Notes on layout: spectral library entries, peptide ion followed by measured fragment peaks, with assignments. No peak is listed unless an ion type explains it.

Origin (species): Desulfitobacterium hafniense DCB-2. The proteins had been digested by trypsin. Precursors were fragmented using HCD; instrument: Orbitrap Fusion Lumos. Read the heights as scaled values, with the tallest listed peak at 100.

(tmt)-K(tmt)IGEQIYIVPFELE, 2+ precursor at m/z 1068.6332
(120.082 | 8) <Imm-F>
(136.077 | 13) <Imm-Y>
(148.062 | 14) <y1>
(230.172 | 20) <tag ion>
(261.147 | 12) <y2>
(374.174 | 63) <PFE internal>
(487.259 | 9) <PFEL internal>
(587.433 | 28) <b1>
(634.313 | 10) <y5>
(645.900 | 71) <b7 2+>
(646.401 | 100) <b7 2+ M+1>
(700.517 | 10) <b2>
(702.444 | 11) <b8 2+>
(858.588 | 8) <a4>
(886.583 | 20) <b4>
(986.646 | 10) <a5>
(1014.642 | 49) <b5>
(1099.732 | 12) <a6>
(1127.727 | 36) <b6>
(1262.795 | 15) <a7>
(1263.799 | 17) <a7 M+1>
(1290.791 | 37) <b7>
(1291.792 | 56) <b7 M+1>
(1403.876 | 14) <b8>
(1404.877 | 22) <b8 M+1>
How sure: very high